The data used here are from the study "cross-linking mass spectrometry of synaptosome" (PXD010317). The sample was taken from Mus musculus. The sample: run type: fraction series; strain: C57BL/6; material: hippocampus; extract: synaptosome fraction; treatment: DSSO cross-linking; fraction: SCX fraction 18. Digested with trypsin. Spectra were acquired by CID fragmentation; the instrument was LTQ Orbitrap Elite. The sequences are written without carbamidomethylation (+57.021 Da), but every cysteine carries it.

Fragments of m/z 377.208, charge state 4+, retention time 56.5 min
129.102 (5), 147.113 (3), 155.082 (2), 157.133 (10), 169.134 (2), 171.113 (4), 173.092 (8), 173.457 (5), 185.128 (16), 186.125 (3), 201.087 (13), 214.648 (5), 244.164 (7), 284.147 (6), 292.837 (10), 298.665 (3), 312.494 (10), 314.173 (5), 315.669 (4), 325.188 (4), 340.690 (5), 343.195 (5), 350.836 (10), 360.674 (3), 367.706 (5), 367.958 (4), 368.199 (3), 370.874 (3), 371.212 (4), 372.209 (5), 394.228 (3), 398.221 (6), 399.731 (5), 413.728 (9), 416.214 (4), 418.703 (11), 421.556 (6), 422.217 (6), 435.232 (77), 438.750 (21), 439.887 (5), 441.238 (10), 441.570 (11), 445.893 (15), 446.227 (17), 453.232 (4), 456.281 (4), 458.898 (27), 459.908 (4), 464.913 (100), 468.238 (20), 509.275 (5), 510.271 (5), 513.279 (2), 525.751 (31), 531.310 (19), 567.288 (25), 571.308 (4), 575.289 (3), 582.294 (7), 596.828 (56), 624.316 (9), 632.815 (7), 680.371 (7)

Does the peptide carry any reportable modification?
No, none to report.

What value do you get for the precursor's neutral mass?
1504.803 Da, obtained as 4 × (m/z − 1.00728).

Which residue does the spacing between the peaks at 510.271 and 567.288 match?
Spacing 57.017 -> glycine (G), residue mass 57.021.

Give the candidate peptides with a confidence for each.
IAEMGKPVLGEHPK - 99%

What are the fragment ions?
129.102: y1-H2O, 147.113: y1, 157.133: a2, 171.113: int(LG), 173.092: int(AE-CO), 185.128: b2, 186.125: int(GK), 201.087: int(AE), 244.164: y2, 284.147: y5^2+, 292.837: y8^3+, 314.173: b3, 315.669: b6^2+, 340.690: y6^2+, 398.221: y11^3+, 413.728: b8^2+, 421.556: b12^3+, 438.750: y8^2+, 441.238: y12^3+, 441.570: y12^3+ 13C, 464.913: y13^3+, 510.271: y4, 531.310: y10^2+, 567.288: y5, 596.828: y11^2+, 680.371: y6

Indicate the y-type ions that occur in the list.
y1, y2, y4, y5, y6, y8, y10, y11, y12 and y13.

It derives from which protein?
Sodium/calcium exchanger 3 (Slc8a3, S4R2P9), residues 653 to 666.

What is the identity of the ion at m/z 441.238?
That's y12^3+ at m/z 441.238, in other words the last 12 residues (EMGKPVLGEHPK), charge 3+.

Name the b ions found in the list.
b2, b3, b6, b8 and b12.